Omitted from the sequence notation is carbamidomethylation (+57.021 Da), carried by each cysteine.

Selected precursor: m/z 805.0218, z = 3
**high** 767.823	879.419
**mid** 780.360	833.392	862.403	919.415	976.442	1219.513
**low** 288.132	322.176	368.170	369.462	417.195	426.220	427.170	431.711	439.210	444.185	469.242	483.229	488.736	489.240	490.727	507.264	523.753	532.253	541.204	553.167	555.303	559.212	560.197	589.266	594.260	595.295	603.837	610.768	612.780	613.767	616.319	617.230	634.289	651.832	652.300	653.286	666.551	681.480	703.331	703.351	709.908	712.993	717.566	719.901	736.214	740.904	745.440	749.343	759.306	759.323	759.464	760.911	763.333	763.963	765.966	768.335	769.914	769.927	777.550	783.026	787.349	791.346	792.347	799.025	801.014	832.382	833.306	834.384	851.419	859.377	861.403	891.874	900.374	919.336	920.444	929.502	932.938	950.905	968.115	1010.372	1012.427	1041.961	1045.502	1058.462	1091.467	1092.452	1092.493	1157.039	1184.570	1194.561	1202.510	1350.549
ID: ATNHLDQVPSMQDGSESFFFR
How sure: 99%
Modifications: none; Formula: C105H153N29O35S; Calculated mass: 2412.0805 Da; Precursor mass error: -15.3 ppm; Backbone bonds with an ion: 11 of 20; Order taken from the database: A1-D6, P9-S10, F18-R21
Peaks accounted for:
431.711,b8-NH3++
444.185,internal PSMQ
488.736,y8++
523.753,b10-NH3++
532.253,b10++
559.212,internal PSMQD
589.266,b11-NH3++
616.319,y4
634.289,b6-H2O
652.300,b6
653.286,b12-NH3++
703.351,y5
759.323,y13-NH3++
763.333,b7-NH3
767.823,y13++
780.360,b7
791.346,b15++
799.025,precursor-H2O+++
832.382,y6
861.403,b8-H2O
862.403,b8-NH3
879.419,b8
919.415,y7
976.442,y8
1045.502,b10-H2O
1091.467,y9
1194.561,b11
1202.510,y10-NH3
1219.513,y10
1350.549,y11

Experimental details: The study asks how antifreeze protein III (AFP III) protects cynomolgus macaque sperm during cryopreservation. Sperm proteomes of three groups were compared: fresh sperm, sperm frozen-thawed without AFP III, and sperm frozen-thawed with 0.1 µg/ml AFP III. Sample conditions: organism: Macaca fascicularis; material: sperm. Digest: trypsin. Run on timsTOF Pro.